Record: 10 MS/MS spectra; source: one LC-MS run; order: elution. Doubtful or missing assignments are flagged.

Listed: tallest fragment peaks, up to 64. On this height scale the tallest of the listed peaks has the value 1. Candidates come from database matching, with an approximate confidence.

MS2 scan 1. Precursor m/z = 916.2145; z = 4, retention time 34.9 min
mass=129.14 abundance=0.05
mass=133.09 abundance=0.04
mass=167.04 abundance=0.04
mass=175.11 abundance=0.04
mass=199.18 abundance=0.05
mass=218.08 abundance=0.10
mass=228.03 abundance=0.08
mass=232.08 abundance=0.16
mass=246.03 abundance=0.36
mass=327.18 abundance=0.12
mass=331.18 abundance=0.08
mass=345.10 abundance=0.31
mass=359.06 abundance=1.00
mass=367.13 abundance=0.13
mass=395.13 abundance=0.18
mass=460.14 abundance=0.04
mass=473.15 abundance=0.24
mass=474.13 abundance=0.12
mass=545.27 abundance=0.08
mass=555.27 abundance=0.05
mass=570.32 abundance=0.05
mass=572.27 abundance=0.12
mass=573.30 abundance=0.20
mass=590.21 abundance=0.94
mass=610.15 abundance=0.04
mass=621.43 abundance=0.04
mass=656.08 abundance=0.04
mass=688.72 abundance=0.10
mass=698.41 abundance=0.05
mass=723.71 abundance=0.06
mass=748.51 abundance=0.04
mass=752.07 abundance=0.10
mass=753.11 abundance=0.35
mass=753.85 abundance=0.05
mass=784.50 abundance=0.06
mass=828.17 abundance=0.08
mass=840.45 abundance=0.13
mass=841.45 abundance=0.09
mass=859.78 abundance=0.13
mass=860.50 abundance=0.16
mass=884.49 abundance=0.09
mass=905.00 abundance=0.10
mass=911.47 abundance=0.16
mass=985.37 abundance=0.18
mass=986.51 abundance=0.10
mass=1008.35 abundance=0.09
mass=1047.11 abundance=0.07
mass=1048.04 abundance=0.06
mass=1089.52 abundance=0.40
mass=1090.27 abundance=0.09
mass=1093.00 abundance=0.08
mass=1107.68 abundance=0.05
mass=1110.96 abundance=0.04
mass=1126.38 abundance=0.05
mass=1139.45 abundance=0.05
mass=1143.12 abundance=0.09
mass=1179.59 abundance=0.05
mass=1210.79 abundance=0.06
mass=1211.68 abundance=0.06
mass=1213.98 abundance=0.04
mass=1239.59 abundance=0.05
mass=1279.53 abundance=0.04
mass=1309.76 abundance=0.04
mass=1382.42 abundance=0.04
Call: LSGHPEFEAGNVHTDFIPQHHKDLLPSHSTIAK as its M+2 isotope, moderate / LSGHPEFEAGN[+0.9840]VHTDFIPQHHKDLLPSHSTIAK as its M+1 isotope, very weak
Protein match: Methylcrotonoyl-CoA carboxylase subunit alpha, mitochondrial (Mccc1, Q99MR8)
Fragment matches, taking the likeliest candidate: y1-H2O at 129.14 | y2 at 218.08 | y3 at 331.18 | a4 at 367.13 | b4 at 395.13 | b11++ at 570.32 | b6 at 621.43 | b13++ at 688.72 | y8 at 840.45 | y16++ at 905.00 | p-H2O++++ at 911.47 | y29+++ at 1089.52 | b20++ at 1107.68 | b11 at 1139.45 | y20++ at 1143.12 | y21++ at 1211.68 | y12 at 1309.76 | y25++ at 1382.42

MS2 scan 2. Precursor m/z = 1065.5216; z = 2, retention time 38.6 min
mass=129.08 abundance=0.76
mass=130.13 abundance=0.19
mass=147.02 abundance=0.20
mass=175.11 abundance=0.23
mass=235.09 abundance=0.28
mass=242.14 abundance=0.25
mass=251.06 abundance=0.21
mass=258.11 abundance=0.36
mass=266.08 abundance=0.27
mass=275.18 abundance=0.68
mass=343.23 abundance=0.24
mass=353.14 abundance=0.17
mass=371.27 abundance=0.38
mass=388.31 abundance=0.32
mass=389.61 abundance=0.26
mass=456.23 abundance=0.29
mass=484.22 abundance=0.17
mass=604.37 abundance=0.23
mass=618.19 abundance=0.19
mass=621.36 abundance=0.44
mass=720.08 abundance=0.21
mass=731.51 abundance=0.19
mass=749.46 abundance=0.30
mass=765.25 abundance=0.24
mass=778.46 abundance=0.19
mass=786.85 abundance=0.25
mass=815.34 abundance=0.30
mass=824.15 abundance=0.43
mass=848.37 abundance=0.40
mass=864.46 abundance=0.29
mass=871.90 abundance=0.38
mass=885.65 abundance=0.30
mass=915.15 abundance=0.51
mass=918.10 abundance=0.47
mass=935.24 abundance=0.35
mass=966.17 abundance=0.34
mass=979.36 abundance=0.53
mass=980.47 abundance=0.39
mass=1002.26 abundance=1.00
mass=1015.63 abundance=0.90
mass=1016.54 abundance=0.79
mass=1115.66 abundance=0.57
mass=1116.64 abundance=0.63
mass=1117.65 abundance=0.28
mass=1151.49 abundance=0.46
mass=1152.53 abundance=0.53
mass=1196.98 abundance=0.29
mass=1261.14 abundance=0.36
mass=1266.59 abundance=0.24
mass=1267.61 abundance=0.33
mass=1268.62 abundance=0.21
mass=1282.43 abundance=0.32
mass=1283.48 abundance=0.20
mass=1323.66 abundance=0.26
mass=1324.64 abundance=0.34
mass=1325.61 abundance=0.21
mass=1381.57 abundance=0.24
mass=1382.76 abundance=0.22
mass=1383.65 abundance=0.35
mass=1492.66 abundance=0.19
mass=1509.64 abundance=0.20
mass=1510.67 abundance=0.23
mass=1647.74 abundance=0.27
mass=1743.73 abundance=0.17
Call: SIGLIHQDN[+0.9840]STDAMEEIKK, very strong
Modifications: deamidation on N9
Fragment matches: y1-H2O at 129.08 | y1 at 147.02 | b3 at 258.11 | y2 at 275.18 | a4 at 343.23 | b4-H2O at 353.14 | b4 at 371.27 | y3 at 388.31 | a5 at 456.23 | b5 at 484.22 | b6 at 621.36 | b7-H2O at 731.51 | b7 at 749.46 | y14++ at 824.15 | y7 at 848.37 | b8 at 864.46 | b9 at 979.36 | b9 isotope at 980.47 | y10 at 1151.49 | y11 at 1266.59 | b12 at 1282.43 | b12 isotope at 1283.48 | y12 at 1381.57 | y12 isotope at 1382.76 | y13-NH3 at 1492.66 | y13 at 1509.64 | y13 isotope at 1510.67

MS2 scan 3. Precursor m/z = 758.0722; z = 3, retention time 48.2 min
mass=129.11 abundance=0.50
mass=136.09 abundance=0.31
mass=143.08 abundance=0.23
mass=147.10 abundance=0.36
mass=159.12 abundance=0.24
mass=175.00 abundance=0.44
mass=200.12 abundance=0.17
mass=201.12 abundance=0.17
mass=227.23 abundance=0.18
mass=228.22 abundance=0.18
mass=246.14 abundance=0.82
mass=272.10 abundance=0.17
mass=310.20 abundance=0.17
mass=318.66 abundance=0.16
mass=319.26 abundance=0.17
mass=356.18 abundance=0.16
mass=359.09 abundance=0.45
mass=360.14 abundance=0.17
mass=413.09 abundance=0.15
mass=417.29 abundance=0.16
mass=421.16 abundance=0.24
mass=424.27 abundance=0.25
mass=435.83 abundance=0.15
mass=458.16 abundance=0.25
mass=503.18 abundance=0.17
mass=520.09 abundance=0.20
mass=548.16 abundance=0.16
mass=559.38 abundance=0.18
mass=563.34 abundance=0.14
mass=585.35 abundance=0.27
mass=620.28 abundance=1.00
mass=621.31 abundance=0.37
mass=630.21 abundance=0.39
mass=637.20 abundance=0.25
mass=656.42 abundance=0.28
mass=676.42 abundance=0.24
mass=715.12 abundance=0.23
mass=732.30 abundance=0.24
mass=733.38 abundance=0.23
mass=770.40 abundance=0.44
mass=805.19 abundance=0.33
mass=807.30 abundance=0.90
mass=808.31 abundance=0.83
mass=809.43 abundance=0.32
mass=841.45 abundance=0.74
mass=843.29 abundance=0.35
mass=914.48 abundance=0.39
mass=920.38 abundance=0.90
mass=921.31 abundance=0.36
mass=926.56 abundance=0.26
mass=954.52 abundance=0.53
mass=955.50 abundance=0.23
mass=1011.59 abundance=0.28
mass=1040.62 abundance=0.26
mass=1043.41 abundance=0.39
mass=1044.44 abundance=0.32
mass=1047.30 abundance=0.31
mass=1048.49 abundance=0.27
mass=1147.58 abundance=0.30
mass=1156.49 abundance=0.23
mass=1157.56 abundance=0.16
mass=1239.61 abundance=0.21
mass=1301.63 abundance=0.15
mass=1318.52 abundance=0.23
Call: RLTTIANALGNNIN[+0.9840]GQPVNYK, moderate / RLTTIANALGNNINGQPVN[+0.9840]YK, very weak
Fragment matches, taking the likeliest candidate: a1 at 129.11 | immonium Y at 136.09 | y1 at 147.10 | y2 at 310.20 | b8++ at 421.16 | y3 at 424.27 | b11++ at 563.34 | b5 at 585.35 | y5 at 620.28 | y5 isotope at 621.31 | b6 at 656.42 | b7 at 770.40 | y7 at 805.19 | b8 at 841.45 | y8 at 920.38 | y8 isotope at 921.31 | a9 at 926.56 | b9 at 954.52 | b9 isotope at 955.50 | b10 at 1011.59 | y10 at 1147.58 | b12 at 1239.61 | y12 at 1318.52

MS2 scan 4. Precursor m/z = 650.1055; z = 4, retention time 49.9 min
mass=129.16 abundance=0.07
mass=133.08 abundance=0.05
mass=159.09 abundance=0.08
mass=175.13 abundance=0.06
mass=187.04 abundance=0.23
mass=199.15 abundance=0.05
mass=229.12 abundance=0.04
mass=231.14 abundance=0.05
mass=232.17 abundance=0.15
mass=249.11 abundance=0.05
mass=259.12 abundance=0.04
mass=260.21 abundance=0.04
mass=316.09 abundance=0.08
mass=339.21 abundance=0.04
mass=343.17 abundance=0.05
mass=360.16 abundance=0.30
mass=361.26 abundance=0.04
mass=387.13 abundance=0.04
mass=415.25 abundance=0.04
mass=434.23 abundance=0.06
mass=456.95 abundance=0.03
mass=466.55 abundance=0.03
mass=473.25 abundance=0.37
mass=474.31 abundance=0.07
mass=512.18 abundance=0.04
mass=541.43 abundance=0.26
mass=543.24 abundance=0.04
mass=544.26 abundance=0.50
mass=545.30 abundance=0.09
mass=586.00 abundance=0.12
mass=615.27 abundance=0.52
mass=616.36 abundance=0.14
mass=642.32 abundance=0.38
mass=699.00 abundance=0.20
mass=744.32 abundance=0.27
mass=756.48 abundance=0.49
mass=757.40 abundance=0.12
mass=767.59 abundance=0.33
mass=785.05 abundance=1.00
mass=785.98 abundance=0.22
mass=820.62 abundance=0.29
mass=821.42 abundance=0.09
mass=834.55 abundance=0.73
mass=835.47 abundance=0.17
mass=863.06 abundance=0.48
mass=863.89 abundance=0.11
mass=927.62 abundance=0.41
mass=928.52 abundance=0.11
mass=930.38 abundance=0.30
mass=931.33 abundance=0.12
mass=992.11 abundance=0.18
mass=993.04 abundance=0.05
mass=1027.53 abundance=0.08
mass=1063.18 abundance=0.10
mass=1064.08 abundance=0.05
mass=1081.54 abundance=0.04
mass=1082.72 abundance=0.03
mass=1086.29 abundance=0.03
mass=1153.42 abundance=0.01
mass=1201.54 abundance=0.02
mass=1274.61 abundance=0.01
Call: no confident match

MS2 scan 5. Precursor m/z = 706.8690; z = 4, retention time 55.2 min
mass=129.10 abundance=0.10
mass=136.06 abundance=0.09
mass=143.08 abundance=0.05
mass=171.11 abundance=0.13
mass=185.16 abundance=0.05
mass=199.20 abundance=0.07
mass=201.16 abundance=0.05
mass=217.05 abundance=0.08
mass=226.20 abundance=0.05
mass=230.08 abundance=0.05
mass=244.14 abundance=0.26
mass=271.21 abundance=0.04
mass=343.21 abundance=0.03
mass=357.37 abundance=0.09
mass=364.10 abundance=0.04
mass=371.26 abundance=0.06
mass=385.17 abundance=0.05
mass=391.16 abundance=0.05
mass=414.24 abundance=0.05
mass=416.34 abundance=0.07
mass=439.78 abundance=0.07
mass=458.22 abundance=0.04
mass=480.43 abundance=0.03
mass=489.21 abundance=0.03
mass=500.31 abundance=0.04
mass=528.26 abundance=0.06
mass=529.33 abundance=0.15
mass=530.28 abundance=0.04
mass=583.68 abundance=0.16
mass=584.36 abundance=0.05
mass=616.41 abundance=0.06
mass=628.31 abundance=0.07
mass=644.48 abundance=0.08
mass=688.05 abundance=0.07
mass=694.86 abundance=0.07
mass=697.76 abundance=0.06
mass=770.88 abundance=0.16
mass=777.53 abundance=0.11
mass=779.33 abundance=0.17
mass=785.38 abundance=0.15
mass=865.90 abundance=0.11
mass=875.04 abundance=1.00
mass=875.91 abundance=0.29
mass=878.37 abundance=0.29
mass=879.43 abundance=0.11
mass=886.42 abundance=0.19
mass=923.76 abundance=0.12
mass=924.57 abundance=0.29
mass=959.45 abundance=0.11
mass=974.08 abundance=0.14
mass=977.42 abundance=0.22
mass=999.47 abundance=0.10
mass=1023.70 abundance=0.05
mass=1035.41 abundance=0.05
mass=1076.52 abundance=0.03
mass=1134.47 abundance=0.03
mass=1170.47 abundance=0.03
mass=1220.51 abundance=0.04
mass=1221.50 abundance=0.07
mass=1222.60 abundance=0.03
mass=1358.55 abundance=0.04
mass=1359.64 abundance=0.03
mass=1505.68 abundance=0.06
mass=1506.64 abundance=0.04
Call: EKGYTSLVVVPVGHHSVEDFN[+0.9840]ATLPK, strong
Modifications: deamidation on N21
Fragment matches: y1-H2O at 129.10 | immonium Y at 136.06 | y2-H2O at 226.20 | y2 at 244.14 | y3 at 357.37 | b8++ at 439.78 | y4 at 458.22 | b9++ at 489.21 | y5 at 529.33 | y5 isotope at 530.28 | y16+++ at 583.68 | y6 at 644.48 | b7 at 779.33 | y16-H2O++ at 865.90 | y16++ at 875.04 | b8 at 878.37 | b8 isotope at 879.43 | b17-H2O++ at 886.42 | y17++ at 924.57 | b9-H2O at 959.45 | y18++ at 974.08 | b9 at 977.42 | y19++ at 1023.70 | y9 at 1035.41 | b10 at 1076.52 | y10 at 1134.47 | y11 at 1221.50 | y11 isotope at 1222.60 | y12 at 1358.55 | y12 isotope at 1359.64

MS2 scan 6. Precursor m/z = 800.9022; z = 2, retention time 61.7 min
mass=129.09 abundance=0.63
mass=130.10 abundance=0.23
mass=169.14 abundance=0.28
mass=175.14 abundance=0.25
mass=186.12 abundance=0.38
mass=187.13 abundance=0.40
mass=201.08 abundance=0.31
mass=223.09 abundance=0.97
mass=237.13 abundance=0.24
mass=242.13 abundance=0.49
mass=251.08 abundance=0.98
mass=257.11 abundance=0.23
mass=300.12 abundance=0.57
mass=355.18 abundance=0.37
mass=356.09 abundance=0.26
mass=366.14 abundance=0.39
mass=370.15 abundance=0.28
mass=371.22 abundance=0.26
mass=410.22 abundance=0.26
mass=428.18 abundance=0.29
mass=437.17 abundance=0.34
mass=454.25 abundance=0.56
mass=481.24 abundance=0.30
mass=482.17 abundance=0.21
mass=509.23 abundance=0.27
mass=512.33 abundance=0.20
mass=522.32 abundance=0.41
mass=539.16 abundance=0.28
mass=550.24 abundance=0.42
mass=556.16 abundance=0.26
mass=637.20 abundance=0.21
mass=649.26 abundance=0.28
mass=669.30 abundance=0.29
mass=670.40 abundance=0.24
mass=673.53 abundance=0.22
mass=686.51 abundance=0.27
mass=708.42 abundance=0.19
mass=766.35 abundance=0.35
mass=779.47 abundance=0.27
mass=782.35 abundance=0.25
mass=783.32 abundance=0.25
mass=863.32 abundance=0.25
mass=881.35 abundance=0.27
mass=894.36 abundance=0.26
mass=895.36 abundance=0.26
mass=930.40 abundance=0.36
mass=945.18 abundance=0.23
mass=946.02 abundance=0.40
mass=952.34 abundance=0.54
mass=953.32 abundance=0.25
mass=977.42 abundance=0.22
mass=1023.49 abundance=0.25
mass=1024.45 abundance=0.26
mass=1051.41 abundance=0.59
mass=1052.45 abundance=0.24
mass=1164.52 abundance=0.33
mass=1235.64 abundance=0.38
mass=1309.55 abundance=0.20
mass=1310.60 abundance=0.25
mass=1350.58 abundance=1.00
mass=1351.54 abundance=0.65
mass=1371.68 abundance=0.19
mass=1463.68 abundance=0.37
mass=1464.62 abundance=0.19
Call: HLDALVADEDLSRF, very strong
Modifications: none
Fragment matches: a2 at 223.09 | b2 at 251.08 | b3 at 366.14 | b4 at 437.17 | y4 at 522.32 | b5 at 550.24 | y5 at 637.20 | b6 at 649.26 | y6 at 766.35 | y7-H2O at 863.32 | y7 at 881.35 | y8 at 952.34 | y8 isotope at 953.32 | y9 at 1051.41 | y9 isotope at 1052.45 | y10 at 1164.52 | y11 at 1235.64 | y12 at 1350.58 | y12 isotope at 1351.54 | y13 at 1463.68 | y13 isotope at 1464.62

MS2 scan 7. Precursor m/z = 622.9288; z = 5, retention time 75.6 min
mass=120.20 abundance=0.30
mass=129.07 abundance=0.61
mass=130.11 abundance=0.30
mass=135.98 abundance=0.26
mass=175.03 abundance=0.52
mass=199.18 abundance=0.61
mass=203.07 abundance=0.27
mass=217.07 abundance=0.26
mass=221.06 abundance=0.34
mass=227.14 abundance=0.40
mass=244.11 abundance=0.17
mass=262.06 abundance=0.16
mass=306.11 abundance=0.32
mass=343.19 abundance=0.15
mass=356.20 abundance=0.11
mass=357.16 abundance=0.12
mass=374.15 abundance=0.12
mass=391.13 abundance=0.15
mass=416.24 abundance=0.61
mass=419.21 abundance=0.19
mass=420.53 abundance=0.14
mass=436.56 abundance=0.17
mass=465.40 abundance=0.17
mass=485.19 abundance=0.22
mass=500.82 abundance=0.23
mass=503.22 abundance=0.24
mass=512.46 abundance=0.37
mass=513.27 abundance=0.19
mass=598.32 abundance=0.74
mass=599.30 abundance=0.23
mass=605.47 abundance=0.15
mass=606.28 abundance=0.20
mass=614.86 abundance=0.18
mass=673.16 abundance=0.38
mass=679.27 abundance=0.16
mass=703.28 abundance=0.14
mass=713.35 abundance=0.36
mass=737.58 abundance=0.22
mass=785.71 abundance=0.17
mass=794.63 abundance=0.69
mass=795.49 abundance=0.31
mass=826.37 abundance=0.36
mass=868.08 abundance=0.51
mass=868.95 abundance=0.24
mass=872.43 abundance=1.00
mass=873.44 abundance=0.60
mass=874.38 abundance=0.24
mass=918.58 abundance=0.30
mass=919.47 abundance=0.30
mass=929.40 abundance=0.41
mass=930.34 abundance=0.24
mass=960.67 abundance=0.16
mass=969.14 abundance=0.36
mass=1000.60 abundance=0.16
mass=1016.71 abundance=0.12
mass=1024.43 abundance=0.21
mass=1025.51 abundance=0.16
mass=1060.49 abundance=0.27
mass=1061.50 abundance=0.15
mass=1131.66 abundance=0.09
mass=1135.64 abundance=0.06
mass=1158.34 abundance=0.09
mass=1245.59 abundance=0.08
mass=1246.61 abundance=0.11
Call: LLEAKN[+0.9840]STAMLTTFNEVNMKPIMDLRK as its M+1 isotope, strong
Modifications: deamidation on N6
Fragment matches: immonium F at 120.20 | y1-H2O at 129.07 | a2 at 199.18 | b2 at 227.14 | b3 at 356.20 | y3 at 416.24 | b9++ at 465.40 | y8++ at 500.82 | b13-H2O++ at 679.27 | y12++ at 737.58 | y13++ at 794.63 | y14++ at 868.08 | y7 at 872.43 | y7 isotope at 873.44 | y15++ at 918.58 | b9 at 929.40 | b9 isotope at 930.34 | y16++ at 969.14 | y8 at 1000.60 | y17-H2O++ at 1016.71 | b10 at 1060.49 | b10 isotope at 1061.50 | y9 at 1131.66 | y10 at 1245.59 | a12 at 1246.61

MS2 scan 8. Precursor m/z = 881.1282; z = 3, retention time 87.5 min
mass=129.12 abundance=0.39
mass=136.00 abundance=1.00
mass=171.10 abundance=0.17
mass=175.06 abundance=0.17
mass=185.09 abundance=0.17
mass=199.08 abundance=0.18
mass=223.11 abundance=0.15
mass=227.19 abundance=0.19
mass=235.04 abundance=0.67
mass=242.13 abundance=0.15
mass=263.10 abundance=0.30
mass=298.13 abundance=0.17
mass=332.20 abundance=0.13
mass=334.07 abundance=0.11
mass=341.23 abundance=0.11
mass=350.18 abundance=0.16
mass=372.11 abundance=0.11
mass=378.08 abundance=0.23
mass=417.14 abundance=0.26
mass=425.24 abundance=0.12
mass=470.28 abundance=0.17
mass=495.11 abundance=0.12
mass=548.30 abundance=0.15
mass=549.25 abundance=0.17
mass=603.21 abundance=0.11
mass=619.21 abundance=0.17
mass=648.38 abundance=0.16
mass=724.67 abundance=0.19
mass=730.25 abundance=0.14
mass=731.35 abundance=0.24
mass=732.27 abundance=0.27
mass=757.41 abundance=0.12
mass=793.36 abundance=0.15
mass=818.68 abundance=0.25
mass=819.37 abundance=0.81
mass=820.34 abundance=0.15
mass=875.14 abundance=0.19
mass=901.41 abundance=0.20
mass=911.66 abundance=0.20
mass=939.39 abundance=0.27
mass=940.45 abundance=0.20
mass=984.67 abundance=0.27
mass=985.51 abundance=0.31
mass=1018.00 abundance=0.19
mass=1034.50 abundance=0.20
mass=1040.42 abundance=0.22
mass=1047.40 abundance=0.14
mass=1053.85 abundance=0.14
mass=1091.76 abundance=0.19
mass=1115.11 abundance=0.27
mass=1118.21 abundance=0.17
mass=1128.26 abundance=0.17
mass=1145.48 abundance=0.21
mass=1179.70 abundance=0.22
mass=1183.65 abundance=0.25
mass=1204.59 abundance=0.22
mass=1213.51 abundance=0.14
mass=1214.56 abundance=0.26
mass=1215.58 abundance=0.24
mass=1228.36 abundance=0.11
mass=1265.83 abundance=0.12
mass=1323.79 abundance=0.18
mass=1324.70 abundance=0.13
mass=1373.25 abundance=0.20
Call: RWIFGAPPAGEITVDEGATAAILER as its M+1 isotope, weak
Fragment matches: a1 at 129.12 | y1 at 175.06 | y3 at 417.14 | b4 at 603.21 | b12++ at 648.38 | y14++ at 730.25 | b6 at 731.35 | y9 at 901.41 | y11 at 1145.48

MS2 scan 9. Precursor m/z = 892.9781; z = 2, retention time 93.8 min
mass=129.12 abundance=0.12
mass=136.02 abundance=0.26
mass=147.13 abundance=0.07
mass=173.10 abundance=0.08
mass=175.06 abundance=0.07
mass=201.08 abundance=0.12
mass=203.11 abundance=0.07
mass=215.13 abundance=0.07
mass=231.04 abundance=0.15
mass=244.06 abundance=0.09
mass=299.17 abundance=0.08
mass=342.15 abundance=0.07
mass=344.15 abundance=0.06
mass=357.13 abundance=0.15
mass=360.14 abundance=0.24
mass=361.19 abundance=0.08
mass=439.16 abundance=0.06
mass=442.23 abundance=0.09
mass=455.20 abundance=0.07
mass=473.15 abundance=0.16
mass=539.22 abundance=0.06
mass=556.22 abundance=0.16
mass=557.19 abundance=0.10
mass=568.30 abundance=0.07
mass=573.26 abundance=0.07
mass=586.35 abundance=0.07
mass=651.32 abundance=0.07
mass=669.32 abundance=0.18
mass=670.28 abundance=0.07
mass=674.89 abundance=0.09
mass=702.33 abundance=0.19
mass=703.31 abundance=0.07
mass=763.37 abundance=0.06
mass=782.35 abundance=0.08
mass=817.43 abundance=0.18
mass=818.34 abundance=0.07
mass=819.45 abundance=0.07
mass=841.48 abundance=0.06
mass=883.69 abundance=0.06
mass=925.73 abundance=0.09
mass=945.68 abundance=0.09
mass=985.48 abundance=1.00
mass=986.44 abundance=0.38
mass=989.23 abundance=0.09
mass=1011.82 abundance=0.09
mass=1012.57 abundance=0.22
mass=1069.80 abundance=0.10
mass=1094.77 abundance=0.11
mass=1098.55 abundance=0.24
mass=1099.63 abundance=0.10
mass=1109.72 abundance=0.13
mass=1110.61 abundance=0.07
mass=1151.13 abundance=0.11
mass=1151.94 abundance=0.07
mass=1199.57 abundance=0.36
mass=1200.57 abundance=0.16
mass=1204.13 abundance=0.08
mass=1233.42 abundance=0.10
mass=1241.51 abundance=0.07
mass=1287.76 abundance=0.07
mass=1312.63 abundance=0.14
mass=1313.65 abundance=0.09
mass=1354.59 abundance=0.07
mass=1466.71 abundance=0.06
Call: TEELLTLPAN[+0.9840]EVLWR, very strong
Modifications: deamidation on N10
Fragment matches: y1 at 175.06 | a2 at 203.11 | b2 at 231.04 | b3-H2O at 342.15 | y2-NH3 at 344.15 | b3 at 360.14 | b4-H2O at 455.20 | b4 at 473.15 | y4-NH3 at 556.22 | b5-H2O at 568.30 | y4 at 573.26 | b5 at 586.35 | b6-H2O at 669.32 | y5 at 702.33 | y5 isotope at 703.31 | b7-H2O at 782.35 | y6 at 817.43 | y6 isotope at 818.34 | y8 at 985.48 | y8 isotope at 986.44 | y9 at 1098.55 | y9 isotope at 1099.63 | y10 at 1199.57 | y10 isotope at 1200.57 | y11 at 1312.63 | y11 isotope at 1313.65

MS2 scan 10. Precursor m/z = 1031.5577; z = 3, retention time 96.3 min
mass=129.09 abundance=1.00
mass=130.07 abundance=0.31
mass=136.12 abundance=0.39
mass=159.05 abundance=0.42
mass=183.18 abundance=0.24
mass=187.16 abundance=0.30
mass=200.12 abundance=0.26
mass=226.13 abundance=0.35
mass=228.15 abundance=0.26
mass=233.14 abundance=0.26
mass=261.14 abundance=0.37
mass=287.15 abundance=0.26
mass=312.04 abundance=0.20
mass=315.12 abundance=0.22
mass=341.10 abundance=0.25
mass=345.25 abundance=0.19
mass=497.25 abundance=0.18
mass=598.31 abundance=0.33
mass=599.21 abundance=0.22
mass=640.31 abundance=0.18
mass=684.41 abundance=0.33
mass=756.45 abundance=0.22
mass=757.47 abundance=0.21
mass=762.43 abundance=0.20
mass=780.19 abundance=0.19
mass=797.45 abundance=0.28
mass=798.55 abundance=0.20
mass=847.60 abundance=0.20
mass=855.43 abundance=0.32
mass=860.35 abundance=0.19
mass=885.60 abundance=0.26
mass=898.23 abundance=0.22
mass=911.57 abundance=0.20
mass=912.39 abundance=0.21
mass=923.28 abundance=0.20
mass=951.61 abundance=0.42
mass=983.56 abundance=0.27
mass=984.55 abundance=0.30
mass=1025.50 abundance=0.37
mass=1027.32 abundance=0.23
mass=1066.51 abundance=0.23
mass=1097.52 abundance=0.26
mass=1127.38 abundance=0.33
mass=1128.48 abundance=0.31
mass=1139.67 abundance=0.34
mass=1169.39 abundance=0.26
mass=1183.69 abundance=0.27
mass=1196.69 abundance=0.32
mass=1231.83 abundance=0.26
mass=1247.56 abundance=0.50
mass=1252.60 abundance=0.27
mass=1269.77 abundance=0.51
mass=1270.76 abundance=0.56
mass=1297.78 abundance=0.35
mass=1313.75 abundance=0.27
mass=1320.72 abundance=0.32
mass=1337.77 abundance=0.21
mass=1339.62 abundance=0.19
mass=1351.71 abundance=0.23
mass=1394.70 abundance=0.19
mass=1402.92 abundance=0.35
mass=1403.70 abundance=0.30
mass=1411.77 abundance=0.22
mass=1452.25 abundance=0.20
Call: TGKPITPEAENAADWVLNSLADLPQAIKK as its M+2 isotope, moderate / TGKPITPEAEN[+0.9840]AADWVLNSLADLPQAIKK as its M+1 isotope, very weak
Fragment matches, taking the likeliest candidate: y1-H2O at 129.09 | b3 at 287.15 | b5 at 497.25 | b6 at 598.31 | y6 at 684.41 | y21+++ at 756.45 | y7 at 797.45 | y8 at 912.39 | y9 at 983.56 | y11 at 1183.69 | y23++ at 1247.56 | b24++ or a13 at 1252.60 | y12 or y24++ at 1297.78 | y26++ at 1402.92

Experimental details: Cleaved with trypsin. Precursors were fragmented using HCD; instrument: Orbitrap Fusion. Low-resolution MS/MS; allow 0.5 m/z on fragment masses.